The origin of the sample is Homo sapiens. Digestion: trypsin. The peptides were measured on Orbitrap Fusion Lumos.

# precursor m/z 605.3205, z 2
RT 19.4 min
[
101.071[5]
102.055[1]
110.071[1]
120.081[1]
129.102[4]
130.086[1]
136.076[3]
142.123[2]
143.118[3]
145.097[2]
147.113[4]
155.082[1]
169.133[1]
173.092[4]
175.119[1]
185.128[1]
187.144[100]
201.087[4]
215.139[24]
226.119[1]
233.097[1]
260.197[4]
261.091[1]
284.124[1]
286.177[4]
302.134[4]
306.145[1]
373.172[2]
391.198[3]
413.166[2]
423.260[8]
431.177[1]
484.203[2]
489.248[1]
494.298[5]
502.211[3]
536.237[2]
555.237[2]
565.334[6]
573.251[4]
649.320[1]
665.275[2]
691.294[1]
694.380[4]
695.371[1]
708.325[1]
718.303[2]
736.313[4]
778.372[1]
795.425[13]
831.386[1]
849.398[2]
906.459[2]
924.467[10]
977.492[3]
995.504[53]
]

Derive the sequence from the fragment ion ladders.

Since the precursor at m/z 605.3205 has charge 2+, its neutral mass is 1208.626 Da.

y ladder (C-terminus first), start = water + proton (19.018):
y1 147.113: +128.095 = K
y2 260.197: +113.084 = L/I
y3 423.260: +163.063 = Y
y4 494.298: +71.038 = A
y5 565.334: +71.036 = A
y6 694.380: +129.046 = E
y7 795.425: +101.045 = T
y8 924.467: +129.042 = E
y9 995.504: +71.037 = A
Mass difference, last y ion to MH+: 214.13 = possibly L/I + T (order not shown)

b series, read from the N-terminus, starting from a proton (1.007):
b2 215.139: +214.132 = possibly L/I + T (order not shown)
b3 286.177: +71.038 = A

From these steps alone: [214.132]AETEAAYLK. Any L could be I.

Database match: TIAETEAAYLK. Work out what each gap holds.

214.132 = TI (calculated 214.132)
The peptide's calculated mass is 1208.629 Da.

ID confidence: near certain
Assigned peaks:
102.055  imm E
129.102  y1-H2O
130.086  y1-NH3
136.076  imm Y
147.113  y1
173.092  int. AE-CO
185.128  int. IA
187.144  a2
201.087  int. AE
215.139  b2
260.197  y2
284.124  int. AET-H2O
286.177  b3
302.134  int. AET
306.145  int. AAY
373.172  int. TEAA
423.260  y3
431.177  int. AETE
489.248  y9-H2O++
494.298  y4
565.334  y5
694.380  y6
795.425  y7
906.459  y8-H2O
924.467  y8
977.492  y9-H2O
995.504  y9